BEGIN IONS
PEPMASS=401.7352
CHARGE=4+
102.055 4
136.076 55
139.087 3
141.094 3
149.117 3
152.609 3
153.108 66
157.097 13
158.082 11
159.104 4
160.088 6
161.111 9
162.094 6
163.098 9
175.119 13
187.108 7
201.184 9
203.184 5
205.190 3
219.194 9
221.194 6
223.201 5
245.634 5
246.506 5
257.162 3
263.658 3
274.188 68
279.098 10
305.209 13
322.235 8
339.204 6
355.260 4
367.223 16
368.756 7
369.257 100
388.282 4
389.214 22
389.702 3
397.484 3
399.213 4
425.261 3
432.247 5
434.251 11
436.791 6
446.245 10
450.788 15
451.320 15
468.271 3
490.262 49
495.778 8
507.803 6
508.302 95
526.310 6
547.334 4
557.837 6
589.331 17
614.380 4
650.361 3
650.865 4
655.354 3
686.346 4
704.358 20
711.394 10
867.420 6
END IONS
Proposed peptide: [+304.2054]-K[+304.2054]YDVTDVR (secure, 99%)
Mods: an iTRAQ 8-plex tag on the N-terminus and an iTRAQ 8-plex tag on K1
Elemental formula: C57[13C]14H118N18[15N]2O21
Calculated monoisotopic mass: 1602.9191 Da
Precursor error: -4.6 ppm
Species: Phaeodactylum tricornutum
Matched peaks: 136.076 immonium Y, 175.119 y(1), 245.634 y(4)++, 257.162 y(2)-NH3, 274.188 y(2), 279.098 YD internal, 369.257 b(1)++, 389.214 y(3), 397.484 p-NH3++++, 450.788 b(2)++, 490.262 y(4), 508.302 b(3)++, 557.837 b(4)++, 589.331 y(5), 686.346 y(6)-H2O, 704.358 y(6), 867.420 y(7)

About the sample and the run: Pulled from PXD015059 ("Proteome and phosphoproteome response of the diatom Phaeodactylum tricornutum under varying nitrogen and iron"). This one is from Phaeodactylum tricornutum. Sample details: material: cells. Digested with trypsin. Acquisition was done on LTQ Orbitrap Velos.